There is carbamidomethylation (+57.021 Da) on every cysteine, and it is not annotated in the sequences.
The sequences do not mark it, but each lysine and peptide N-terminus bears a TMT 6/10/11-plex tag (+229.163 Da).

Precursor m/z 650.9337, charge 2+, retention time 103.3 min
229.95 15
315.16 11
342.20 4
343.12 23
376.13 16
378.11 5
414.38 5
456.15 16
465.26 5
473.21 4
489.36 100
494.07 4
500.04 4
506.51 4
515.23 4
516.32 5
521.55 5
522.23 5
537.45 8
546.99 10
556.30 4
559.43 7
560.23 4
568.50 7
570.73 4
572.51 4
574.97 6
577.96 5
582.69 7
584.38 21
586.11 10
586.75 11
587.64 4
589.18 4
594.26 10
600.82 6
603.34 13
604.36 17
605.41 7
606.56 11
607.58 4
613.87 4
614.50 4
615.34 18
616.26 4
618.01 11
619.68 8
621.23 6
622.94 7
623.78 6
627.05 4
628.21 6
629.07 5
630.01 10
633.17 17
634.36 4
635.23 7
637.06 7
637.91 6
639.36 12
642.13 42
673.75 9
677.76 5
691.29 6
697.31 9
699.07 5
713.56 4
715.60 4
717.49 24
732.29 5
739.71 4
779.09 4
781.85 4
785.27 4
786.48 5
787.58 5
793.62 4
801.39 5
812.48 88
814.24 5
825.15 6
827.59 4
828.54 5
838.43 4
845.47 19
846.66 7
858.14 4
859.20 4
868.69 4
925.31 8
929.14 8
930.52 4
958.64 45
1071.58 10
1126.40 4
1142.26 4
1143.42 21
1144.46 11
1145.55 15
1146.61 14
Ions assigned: 376.13: y1+, 489.36: y2+, 604.36: y3+, 717.49: y4+, 845.47: y5+, 958.64: y6+, 343.12: b1+, 584.38: b3+, 697.31: b4+, 812.48: b5+, 827.59: y5-H2O+, 315.16: a1+, 556.30: a3+, 642.13: prec-H2O++, 605.41: y3+ M+1, 846.66: y5+ M+1
Shortlist:
1. ILQLDLK (prob. 99%)
Mods: only the fixed ones
Chemical formula: C55[13C]8H111N11[15N]2O15
Neutral mass: 1299.853 Da

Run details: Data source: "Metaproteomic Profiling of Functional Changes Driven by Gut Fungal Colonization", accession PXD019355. The sample originates from Mus musculus. Recorded for this sample: material: jejunal tissue. The protease here was trypsin. MS2 spectra: CID, acquired on Orbitrap Fusion Lumos. Fragment m/z values are accurate only to about 0.5.